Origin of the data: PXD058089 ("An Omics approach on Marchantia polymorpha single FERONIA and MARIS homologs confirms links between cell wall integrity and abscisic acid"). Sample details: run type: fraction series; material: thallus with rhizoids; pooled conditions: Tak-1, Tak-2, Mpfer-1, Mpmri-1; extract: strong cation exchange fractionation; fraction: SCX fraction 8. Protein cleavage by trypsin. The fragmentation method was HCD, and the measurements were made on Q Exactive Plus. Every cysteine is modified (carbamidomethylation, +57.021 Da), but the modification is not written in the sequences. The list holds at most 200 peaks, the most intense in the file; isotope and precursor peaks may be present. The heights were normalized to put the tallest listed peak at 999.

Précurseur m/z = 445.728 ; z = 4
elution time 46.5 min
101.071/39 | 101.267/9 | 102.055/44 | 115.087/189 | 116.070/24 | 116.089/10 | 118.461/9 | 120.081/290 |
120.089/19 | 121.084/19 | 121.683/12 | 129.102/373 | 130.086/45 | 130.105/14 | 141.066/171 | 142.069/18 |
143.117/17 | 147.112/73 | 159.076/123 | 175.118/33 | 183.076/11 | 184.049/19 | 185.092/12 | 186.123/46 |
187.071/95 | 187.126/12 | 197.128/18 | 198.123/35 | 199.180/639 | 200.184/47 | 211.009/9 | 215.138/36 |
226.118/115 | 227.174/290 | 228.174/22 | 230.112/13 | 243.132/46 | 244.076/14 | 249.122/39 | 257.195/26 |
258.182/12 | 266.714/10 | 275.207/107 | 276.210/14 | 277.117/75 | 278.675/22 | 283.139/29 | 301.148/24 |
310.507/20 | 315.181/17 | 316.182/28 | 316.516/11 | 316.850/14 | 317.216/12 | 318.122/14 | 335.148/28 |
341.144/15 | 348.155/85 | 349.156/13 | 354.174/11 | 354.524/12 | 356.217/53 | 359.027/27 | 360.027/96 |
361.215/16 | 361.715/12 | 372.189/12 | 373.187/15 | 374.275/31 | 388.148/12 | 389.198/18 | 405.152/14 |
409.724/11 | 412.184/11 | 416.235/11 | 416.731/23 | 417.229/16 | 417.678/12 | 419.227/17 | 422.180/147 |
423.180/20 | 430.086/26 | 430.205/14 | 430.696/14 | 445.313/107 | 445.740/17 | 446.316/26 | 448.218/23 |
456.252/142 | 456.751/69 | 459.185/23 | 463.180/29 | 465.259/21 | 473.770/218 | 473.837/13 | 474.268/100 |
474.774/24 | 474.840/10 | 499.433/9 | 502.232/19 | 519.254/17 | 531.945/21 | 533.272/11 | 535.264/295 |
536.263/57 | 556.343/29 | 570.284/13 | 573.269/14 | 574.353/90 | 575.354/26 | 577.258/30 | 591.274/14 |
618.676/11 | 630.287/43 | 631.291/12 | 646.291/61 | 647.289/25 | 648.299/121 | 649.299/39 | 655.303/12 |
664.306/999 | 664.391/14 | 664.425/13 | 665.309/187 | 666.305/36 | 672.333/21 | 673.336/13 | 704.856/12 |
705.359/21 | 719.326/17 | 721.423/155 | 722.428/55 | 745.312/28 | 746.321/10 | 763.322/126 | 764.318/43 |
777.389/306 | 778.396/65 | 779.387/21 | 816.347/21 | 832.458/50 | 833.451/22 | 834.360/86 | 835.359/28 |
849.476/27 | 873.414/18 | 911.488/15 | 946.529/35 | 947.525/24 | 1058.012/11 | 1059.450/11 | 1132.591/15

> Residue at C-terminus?
Lysine, K.

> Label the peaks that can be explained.
101.071 -> immonium Q | 102.055 -> immonium E | 120.081 -> immonium F | 121.084 -> immonium F iso1 | 129.102 -> y1-H2O | 130.086 -> y1-NH3 | 130.105 -> y1-H2O iso1 | 147.112 -> y1 | 159.076 -> a2 | 187.071 -> b2 | 257.195 -> y2-H2O | 258.182 -> y2-NH3 | 275.207 -> y2 | 276.210 -> y2 iso1 | 278.675 -> y5-H2O^2 | 301.148 -> DGK internal | 316.182 -> y8^3 | 316.516 -> y8^3 iso1 | 341.144 -> DPQ internal | 348.155 -> FEA internal | 349.156 -> FEA internal iso1 | 354.174 -> b4-H2O | 354.524 -> y9^3 | 361.215 -> y6^2 | 361.715 -> y6^2 iso1 | 372.189 -> b4 | 373.187 -> PQF internal | 374.275 -> y3 | 412.184 -> ADPQ internal | 416.235 -> y7-H2O^2 | 416.731 -> y7-NH3^2 | 417.229 -> y7-NH3^2 iso1 | 448.218 -> DGKF internal | 463.180 -> FEAD internal | 465.259 -> y8-NH3^2 | 473.770 -> y8^2 | 474.268 -> y8^2 iso1 | 474.774 -> y8^2 iso2 | 502.232 -> b5-NH3 | 519.254 -> b5 | 531.945 -> y14^3 | 556.343 -> y5-H2O | 570.284 -> y15^3 | 573.269 -> PQFEA internal | 574.353 -> y5 | 575.354 -> y5 iso1 | 630.287 -> b6-H2O | 631.291 -> b6-H2O iso1 | 648.299 -> b6 | 649.299 -> b6 iso1 | 672.333 -> PQFEAV internal | 673.336 -> PQFEAV internal iso1 | 704.856 -> y12^2 | 719.326 -> b7 | 721.423 -> y6 | 722.428 -> y6 iso1 | 816.347 -> b8-H2O | 832.458 -> y7-NH3 | 834.360 -> b8 | 835.359 -> b8 iso1 | 849.476 -> y7 | 946.529 -> y8 | 947.525 -> y8 iso1 | 1132.591 -> y10

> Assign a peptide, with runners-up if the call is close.
ADGKFEADPQFEAVKK
Est. probability: 99%
Another precursor seems to contribute: ILELSCR (2+), giving 175.118 -> y1 | 227.174 -> b2 | 335.148 -> y2 | 356.217 -> b3 | 422.180 -> y3 | 535.264 -> y4 | 664.306 -> y5 | 777.389 -> y6